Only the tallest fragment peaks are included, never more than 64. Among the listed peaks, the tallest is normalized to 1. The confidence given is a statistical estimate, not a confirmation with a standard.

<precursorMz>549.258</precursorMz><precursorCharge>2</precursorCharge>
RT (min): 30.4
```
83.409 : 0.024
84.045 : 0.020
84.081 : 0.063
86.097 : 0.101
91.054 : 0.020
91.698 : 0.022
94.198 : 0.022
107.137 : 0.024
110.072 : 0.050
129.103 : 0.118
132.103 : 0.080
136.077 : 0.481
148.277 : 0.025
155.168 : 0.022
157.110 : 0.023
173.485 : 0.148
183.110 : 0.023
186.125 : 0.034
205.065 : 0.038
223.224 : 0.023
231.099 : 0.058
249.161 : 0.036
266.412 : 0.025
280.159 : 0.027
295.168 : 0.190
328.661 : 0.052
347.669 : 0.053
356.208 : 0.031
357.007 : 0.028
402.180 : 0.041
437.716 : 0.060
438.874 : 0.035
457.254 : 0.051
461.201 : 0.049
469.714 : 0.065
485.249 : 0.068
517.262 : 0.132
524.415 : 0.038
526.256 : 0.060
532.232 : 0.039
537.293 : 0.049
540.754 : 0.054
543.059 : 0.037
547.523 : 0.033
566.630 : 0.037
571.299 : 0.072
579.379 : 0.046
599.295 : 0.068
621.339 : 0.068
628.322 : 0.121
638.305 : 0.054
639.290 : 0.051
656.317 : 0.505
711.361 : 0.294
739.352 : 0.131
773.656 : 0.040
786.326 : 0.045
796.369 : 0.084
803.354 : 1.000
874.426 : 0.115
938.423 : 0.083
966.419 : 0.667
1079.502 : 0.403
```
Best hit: RQAENGM[Oxidation]YI, probability 0.99
Modifications: oxidation on M7
Chemical formula: C45H72N14O16S
Monoisotopic mass: 1096.4971 Da
Explained intensity: 62%
Bond coverage: 6 of 8
From protein: Multifunctional protein CAD (CAD, P27708)
Protein positions: 2205-2213
Measured neutral mass: 1096.501 Da
Fragment matches:
```
83.409 : 0.024 [unknown]
84.045 : 0.020 [immonium E-H2O]
84.081 : 0.063 [unknown]
86.097 : 0.101 [immonium L/I]
91.054 : 0.020 [unknown]
91.698 : 0.022 [unknown]
94.198 : 0.022 [unknown]
107.137 : 0.024 [unknown]
110.072 : 0.050 [unknown]
129.103 : 0.118 [unknown]
132.103 : 0.080 [y1]
136.077 : 0.481 [immonium Y]
148.277 : 0.025 [unknown]
155.168 : 0.022 [unknown]
157.110 : 0.023 [unknown]
173.485 : 0.148 [unknown]
183.110 : 0.023 [unknown]
186.125 : 0.034 [unknown]
205.065 : 0.038 [int. GM[Oxidation]]
223.224 : 0.023 [unknown]
231.099 : 0.058 [unknown]
249.161 : 0.036 [unknown]
266.412 : 0.025 [unknown]
280.159 : 0.027 [unknown]
295.168 : 0.190 [y2]
328.661 : 0.052 [b6++]
347.669 : 0.053 [unknown]
356.208 : 0.031 [b3]
357.007 : 0.028 [unknown]
402.180 : 0.041 [b7++]
437.716 : 0.060 [unknown]
438.874 : 0.035 [unknown]
457.254 : 0.051 [a4]
461.201 : 0.049 [unknown]
469.714 : 0.065 [unknown]
485.249 : 0.068 [b4]
517.262 : 0.132 [precursor-CH4SO++]
524.415 : 0.038 [unknown]
526.256 : 0.060 [unknown]
532.232 : 0.039 [unknown]
537.293 : 0.049 [unknown]
540.754 : 0.054 [unknown]
543.059 : 0.037 [unknown]
547.523 : 0.033 [unknown]
566.630 : 0.037 [unknown]
571.299 : 0.072 [a5]
579.379 : 0.046 [unknown]
599.295 : 0.068 [b5]
621.339 : 0.068 [unknown]
628.322 : 0.121 [a6]
638.305 : 0.054 [b6-H2O]
639.290 : 0.051 [b6-NH3]
656.317 : 0.505 [b6]
711.361 : 0.294 [unknown]
739.352 : 0.131 [b7-CH4SO]
773.656 : 0.040 [unknown]
786.326 : 0.045 [b7-NH3]
796.369 : 0.084 [unknown]
803.354 : 1.000 [b7]
874.426 : 0.115 [unknown]
938.423 : 0.083 [a8]
966.419 : 0.667 [b8]
1079.502 : 0.403 [unknown]
```

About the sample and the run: Organism: Homo sapiens. Sample details: run type: fraction series; strain: SK-N-MC expressing HLA-A*02:01; material: cells; health: Ewing sarcoma; treatment: untreated; extract: HLA class I peptides (bb7.2 immunoprecipitation); fraction: 7. Peptides analyzed as is, no protease digest. MS instrument: Orbitrap Fusion.